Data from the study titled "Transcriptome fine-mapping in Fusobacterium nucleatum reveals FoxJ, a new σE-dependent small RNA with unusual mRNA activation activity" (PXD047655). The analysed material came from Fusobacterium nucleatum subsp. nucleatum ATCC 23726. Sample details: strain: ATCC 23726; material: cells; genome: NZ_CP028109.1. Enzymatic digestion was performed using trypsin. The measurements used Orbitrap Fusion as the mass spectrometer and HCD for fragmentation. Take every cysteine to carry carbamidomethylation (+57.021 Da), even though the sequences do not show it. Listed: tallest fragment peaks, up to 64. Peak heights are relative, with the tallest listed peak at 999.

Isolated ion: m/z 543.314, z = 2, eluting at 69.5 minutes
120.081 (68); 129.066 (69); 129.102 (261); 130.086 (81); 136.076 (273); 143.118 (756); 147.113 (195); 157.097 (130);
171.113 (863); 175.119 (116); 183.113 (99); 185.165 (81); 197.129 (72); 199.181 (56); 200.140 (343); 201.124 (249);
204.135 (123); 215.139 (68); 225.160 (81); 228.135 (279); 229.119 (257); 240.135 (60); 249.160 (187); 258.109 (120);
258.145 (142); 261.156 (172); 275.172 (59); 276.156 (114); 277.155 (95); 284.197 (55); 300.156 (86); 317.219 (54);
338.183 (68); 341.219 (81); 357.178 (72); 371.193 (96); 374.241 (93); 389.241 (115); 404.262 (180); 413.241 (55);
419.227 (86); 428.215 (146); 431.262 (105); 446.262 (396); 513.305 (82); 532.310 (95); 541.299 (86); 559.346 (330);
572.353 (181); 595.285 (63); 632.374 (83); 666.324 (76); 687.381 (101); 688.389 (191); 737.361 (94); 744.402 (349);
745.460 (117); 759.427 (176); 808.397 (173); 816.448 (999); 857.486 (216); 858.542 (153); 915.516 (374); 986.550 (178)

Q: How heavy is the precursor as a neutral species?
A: 1084.613 Da, calculated as (m/z − 1.00728) × 2.

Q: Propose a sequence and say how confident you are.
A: VAVGAELGLEK - very strong

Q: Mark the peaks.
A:
y_1	147.113
y_2	276.156
y_3	389.241
y_4	446.262
y_5	559.346
y_6	688.389
y_7	759.427
y_8	816.448
y_9	915.516
y_10	986.550
b_2	171.113
y_1-H2O	129.102
y_1-NH3	130.086
y_2-H2O	258.145
a_2	143.118
int(GA)	129.066
int(VG)	157.097
int(AVG)	228.135
int(GAE)	258.109
int(LGL)	284.197
int(ELG)	300.156
int(VGAE)	357.178
int(GAEL)	371.193
int(ELGL)	413.241

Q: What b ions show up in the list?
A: b2.